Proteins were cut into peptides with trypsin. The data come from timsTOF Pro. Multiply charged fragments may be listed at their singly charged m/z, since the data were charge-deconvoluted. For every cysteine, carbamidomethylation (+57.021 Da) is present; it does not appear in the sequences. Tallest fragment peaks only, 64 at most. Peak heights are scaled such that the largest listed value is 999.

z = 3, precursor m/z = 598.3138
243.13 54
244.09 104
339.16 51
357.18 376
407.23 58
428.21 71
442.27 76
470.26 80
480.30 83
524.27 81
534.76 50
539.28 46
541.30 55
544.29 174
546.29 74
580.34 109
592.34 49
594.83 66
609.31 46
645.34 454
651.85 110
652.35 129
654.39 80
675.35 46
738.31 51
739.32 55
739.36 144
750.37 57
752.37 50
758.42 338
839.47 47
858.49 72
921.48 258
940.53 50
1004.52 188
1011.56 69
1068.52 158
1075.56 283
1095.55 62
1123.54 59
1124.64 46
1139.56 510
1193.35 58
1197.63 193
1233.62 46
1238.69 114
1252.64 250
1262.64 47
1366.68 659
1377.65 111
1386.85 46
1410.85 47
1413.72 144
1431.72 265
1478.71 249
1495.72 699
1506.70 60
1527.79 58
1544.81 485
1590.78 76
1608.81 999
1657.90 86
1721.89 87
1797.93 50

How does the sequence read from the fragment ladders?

With a charge of 3+, the precursor at m/z 598.3138 amounts to 1791.920 Da as a neutral molecule.

y series (read from the C-terminus; start 19.018, water plus a proton):
y? 407.23: +388.21 = residues not identified by this step
y? 544.29: +137.06 = H
y? 645.34: +101.05 = T
y? 758.42: +113.08 = L/I
y? 921.48: +163.06 = Y
y? 1068.52: +147.04 = M(+15.99)
y? 1139.56: +71.04 = A
y? 1252.64: +113.08 = L/I
y? 1366.68: +114.04 = N
y? 1495.72: +129.04 = E
y? 1608.81: +113.09 = L/I
y? 1721.89: +113.08 = L/I
From the final y ion to the whole peptide (MH+): 71.04 = A

b ions: N-terminus first, starting mass one proton (1.007):
b? 541.30: +540.29 = residues not identified by this step
b? 654.39: +113.09 = L/I

Together the steps give ALLENLAM(+15.99)YLTH{388.21}, with each open stretch written as its mass. Mass does not tell L from I, so L stands for either.

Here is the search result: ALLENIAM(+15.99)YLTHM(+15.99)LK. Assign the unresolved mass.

388.21 = M(+15.99)LK (calculated 388.214)
The whole peptide comes to 1791.926 Da, against 1791.920 measured.

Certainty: 0.99
Peak assignments: 243.13 LE internal; 244.09 EN internal; 357.18 LEN internal; 407.23 y(3); 428.21 ENIA internal; 470.26 LLEN internal; 480.30 y(4)-CH4SO; 524.27 b(5)-NH3; 534.76 y(8)(2+); 541.30 b(5); 544.29 y(4); 645.34 y(5); 654.39 b(6); 739.36 y(12)-H2O(2+); 758.42 y(6); 921.48 y(7); 1004.52 y(8)-CH4SO; 1068.52 y(8); 1075.56 y(9)-CH4SO; 1139.56 y(9); 1252.64 y(10); 1366.68 y(11); 1431.72 y(12)-CH4SO; 1478.71 y(12)-NH3; 1495.72 y(12); 1544.81 y(13)-CH4SO; 1608.81 y(13); 1657.90 y(14)-CH4SO; 1721.89 y(14)